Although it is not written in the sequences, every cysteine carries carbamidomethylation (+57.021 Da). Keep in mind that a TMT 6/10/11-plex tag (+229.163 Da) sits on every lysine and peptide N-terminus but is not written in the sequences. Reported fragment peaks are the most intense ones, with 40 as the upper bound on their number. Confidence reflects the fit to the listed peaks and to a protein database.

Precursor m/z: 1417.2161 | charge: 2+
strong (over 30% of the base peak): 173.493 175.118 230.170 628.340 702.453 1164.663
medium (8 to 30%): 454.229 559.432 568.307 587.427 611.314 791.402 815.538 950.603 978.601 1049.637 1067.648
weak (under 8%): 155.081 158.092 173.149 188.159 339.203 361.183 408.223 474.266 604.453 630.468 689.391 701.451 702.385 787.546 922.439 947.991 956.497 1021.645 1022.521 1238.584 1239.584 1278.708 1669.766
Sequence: KDLYAN(+0.98)NVMSGGTTMYPGIADR (confidence 99%)
Calculated monoisotopic mass: 2832.4192 Da
Intensity explained: 82%
Cleavages seen: 14 of 21
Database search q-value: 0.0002
Labelled peaks: 702.45: b2, 175.12: y1, 230.17: whole tag, 1164.66: b6, 628.34: y6, 587.43: b1, 978.60: b4, 1049.64: b5, 815.54: b3, 559.43: a1, 950.60: a4, 791.40: y7, 611.31: y6-NH3, 454.23: PGIAD internal, 922.44: y8, 947.99: b14-NH3^2+, 339.20: PGIA internal, 787.55: a3, 1278.71: b7, 361.18: y3, 956.50: b14^2+, 158.09: y1-NH3, 1021.65: a5, 155.08: PG internal, 1239.58: y12 13C, 1238.58: y12, 1669.77: y16, 474.27: y4

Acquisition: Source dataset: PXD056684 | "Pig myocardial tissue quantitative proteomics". Organism(s): Sus scrofa domesticus. Sample details: strain: Large White; material: myocardial tissue. The digesting enzyme was trypsin. Fragmentation: HCD; instrument: Orbitrap Fusion.